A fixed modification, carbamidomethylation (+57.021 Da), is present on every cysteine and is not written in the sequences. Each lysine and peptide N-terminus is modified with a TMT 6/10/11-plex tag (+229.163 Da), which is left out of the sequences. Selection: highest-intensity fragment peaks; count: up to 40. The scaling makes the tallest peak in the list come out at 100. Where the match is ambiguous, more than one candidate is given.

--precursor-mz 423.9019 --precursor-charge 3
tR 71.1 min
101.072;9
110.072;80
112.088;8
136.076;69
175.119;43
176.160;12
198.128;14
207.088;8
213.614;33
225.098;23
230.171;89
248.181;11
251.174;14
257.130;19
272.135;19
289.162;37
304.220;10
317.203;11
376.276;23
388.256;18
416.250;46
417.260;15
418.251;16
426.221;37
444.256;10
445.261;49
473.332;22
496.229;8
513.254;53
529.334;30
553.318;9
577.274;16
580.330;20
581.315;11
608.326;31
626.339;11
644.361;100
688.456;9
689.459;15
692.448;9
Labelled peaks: 175.119 y1; 289.162 y2; 426.221 y3; 213.614 y3^2; 513.254 y4; 257.130 y4^2; 626.339 y5; 416.250 b1; 529.334 b2; 644.361 b3; 272.135 y2-17; 496.229 y4-17; 608.326 y5-18; 388.256 a1; 207.088 int. SH-18; 225.098 int. SH; 110.072 imm H; 112.088 imm R-17; 230.171 intact tag
ID: WLDLSHNR
Confidence: confident, 99%
Not ruled out: none close
Bond coverage: 7 of 7
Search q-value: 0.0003
Protein match: Insulin like growth factor binding protein acid labile subunit (IGFALS, A0ABI7WBJ0)
Position in protein: 437-444
Organism: Felis catus

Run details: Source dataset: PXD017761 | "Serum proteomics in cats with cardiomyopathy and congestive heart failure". Taxon: Felis catus. Recorded for this sample: material: serum. Enzyme: trypsin. Spectra from Q Exactive.